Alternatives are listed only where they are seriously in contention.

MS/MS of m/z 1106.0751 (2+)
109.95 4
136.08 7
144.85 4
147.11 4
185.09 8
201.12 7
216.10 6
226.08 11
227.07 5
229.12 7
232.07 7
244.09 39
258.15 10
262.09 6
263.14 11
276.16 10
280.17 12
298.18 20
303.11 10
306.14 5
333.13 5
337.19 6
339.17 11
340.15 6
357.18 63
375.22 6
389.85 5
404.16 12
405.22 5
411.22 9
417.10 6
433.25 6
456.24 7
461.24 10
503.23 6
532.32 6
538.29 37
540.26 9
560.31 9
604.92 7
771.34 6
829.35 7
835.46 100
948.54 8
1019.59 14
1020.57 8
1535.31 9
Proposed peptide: QDLVTC(+57.02)AAVYAALPSIYVEK, probability 0.99
Mods: carbamidomethylation on C6
Monoisotopic mass: 2210.1293 Da
Matched intensity: 86%
Bonds covered: 10 of 19
Protein match: Peptidase M20 dimerisation domain-containing protein (HMPREF9195_00458, A0AA87TFN8)
Residues: 428-447
What each peak is: 136.08 = imm. Y | 147.11 = y1 | 185.09 = int PS | 201.12 = int VT | 216.10 = a2 | 226.08 = b2-H2O | 227.07 = b2-NH3 | 229.12 = int DL | 232.07 = int C(+57.02)A | 244.09 = b2 | 258.15 = y2-H2O | 262.09 = int TC(+57.02) | 263.14 = int VY | 276.16 = y2 | 280.17 = int LPS-H2O | 298.18 = int LPS | 303.11 = int C(+57.02)AA | 306.14 = int YAA | 333.13 = int TC(+57.02)A | 339.17 = b3-H2O | 340.15 = b3-NH3 | 357.18 = b3 | 375.22 = y3 | 404.16 = int TC(+57.02)AA | 405.22 = int AAVY | 456.24 = b4 | 461.24 = int PSIY | 538.29 = y4 | 540.26 = b5-NH3 | 560.31 = int PSIYV | 771.34 = b7-NH3 | 835.46 = y7 | 948.54 = y8 | 1019.59 = y9

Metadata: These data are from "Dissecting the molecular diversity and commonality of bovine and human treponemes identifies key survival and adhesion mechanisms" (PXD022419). Proteolytic enzyme: trypsin. The instrument used was Q Exactive.